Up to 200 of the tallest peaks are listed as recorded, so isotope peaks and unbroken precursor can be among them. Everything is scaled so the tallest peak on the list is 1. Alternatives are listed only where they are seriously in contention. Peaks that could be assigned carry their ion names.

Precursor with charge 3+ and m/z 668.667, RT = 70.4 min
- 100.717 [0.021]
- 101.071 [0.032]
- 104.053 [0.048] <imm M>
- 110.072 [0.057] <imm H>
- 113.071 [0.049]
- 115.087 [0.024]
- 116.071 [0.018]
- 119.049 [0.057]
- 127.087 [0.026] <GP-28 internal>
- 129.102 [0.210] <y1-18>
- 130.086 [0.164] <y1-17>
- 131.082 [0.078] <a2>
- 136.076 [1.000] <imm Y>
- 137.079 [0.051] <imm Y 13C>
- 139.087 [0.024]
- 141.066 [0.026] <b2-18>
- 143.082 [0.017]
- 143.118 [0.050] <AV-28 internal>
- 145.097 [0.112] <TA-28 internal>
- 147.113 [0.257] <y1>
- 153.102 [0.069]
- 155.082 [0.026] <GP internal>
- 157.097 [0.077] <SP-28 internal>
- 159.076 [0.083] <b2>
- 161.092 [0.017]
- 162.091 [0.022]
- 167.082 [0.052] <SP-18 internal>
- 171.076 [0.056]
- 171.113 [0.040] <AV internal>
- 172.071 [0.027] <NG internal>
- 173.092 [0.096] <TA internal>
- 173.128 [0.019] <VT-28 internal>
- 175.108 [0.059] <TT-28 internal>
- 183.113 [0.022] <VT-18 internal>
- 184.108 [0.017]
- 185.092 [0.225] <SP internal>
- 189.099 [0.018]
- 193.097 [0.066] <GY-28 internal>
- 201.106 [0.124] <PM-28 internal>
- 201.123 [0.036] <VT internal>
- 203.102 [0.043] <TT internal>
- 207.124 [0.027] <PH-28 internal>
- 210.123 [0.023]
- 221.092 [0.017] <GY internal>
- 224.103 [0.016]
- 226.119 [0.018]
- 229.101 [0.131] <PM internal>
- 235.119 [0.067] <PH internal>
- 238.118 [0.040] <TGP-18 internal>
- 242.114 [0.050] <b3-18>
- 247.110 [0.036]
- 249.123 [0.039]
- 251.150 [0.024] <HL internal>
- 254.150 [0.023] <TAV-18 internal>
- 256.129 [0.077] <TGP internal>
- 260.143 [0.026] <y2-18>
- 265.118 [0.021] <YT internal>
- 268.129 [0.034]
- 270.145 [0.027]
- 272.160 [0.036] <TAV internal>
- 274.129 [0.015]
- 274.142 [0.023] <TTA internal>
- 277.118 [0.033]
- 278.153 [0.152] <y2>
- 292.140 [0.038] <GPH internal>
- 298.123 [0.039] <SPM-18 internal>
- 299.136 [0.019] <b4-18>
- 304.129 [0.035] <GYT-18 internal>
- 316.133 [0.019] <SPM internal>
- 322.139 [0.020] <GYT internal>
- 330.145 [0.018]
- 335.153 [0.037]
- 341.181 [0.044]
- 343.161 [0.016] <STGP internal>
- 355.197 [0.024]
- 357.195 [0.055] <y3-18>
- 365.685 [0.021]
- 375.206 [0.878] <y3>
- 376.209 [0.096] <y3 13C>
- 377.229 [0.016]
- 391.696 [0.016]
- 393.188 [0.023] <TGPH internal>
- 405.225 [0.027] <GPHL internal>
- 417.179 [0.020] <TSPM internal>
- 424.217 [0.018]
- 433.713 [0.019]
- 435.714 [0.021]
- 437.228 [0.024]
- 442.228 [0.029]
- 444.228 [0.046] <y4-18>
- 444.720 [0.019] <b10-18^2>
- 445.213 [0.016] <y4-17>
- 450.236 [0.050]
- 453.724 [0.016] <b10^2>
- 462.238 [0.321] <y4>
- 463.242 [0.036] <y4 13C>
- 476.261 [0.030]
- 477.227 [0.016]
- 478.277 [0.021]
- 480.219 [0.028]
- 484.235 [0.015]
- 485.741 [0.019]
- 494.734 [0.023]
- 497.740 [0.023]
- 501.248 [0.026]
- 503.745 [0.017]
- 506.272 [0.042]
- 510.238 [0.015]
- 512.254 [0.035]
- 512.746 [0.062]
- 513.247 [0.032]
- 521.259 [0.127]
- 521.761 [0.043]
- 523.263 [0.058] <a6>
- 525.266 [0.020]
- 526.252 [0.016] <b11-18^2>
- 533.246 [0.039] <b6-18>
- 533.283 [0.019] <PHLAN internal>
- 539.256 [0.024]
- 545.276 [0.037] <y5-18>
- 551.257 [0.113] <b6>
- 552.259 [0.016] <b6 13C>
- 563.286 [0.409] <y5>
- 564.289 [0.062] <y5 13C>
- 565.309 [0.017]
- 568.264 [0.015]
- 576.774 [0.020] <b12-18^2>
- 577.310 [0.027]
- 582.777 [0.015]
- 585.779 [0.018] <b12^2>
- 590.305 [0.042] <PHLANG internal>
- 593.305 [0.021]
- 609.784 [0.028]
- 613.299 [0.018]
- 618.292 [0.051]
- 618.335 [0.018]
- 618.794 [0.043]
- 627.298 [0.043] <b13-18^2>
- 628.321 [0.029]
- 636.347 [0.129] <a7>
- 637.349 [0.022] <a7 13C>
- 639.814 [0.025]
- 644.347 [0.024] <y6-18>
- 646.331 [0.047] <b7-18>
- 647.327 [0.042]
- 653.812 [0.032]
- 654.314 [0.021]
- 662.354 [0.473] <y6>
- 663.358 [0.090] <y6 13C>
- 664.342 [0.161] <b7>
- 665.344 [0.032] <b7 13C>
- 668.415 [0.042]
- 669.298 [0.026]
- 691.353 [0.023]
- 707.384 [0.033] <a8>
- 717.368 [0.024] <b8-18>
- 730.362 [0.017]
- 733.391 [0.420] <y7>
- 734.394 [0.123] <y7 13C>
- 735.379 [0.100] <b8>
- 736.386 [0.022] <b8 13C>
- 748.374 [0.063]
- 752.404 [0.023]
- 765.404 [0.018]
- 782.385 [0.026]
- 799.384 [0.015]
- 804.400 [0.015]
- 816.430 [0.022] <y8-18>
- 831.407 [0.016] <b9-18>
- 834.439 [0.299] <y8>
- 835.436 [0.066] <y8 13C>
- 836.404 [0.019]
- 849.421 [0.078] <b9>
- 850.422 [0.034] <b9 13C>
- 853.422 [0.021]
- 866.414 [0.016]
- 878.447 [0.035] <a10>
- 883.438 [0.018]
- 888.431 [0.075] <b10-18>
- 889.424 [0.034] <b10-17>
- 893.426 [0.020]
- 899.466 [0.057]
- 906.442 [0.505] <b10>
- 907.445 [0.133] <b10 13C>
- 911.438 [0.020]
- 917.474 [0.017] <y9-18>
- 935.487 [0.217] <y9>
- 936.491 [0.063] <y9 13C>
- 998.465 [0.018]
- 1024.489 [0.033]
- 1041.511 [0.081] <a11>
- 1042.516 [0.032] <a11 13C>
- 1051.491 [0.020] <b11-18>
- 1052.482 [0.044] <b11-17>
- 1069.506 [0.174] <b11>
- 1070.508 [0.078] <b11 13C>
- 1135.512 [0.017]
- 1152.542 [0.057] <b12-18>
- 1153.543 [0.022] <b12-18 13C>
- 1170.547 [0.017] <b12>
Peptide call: ASTGPHLANGYTTAVTSPMK - 99%
PTMs: none
Elemental formula: C86H138N24O29S
Monoisotopic mass: 2002.9782 Da
Explained intensity: 80%
Bond coverage: 15 of 19
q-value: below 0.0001
Protein: Mitotic interactor and substrate of PLK1 (Misp, Q9D279)
Location: 204-223
Precursor neutral mass: 2002.979 Da
Residues the ladder does not order: A1-S2, T3-H6

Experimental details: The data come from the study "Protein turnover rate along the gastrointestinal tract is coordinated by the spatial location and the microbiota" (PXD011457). Species: Mus musculus. Conditions of this sample: fraction: SAX fraction pH 11. Proteolysis was carried out with trypsin. Method used for fragmentation: HCD.